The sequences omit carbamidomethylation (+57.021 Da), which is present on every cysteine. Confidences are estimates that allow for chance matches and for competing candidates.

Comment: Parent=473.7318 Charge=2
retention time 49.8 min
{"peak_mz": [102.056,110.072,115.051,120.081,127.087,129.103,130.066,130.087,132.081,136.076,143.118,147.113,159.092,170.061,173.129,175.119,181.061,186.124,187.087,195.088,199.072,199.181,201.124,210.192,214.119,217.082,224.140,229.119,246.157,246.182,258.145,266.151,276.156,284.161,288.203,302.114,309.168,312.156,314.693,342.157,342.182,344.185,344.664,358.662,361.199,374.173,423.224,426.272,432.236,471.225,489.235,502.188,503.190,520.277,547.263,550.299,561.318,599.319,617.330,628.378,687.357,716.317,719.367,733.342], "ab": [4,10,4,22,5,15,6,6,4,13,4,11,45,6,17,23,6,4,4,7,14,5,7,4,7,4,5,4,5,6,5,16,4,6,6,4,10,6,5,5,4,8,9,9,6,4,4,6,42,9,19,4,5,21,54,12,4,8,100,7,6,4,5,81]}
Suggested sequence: GGVWDAWR - 99%
Modifications: none
Error: +3.5 ppm
Intensity explained: 36%
Bond coverage: 6 of 7
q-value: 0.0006
Observed mass: 945.449 Da
Labelled peaks: y5 (733.342), y4 (547.263), imm W (159.092), y3 (432.236), y1 (175.119), y5-NH3²⁺ (358.662), b3 (214.119), y2 (361.199), y5-NH3 (716.317), a3 (186.124), b2 (115.051)

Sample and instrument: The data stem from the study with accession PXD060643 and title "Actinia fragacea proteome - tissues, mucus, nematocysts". The specimen is from Actinia fragacea. The sample: extract: SDT buffer protein extract, trypsin digest. The protease used was trypsin. Fragmentation: HCD; instrument: Q Exactive HF.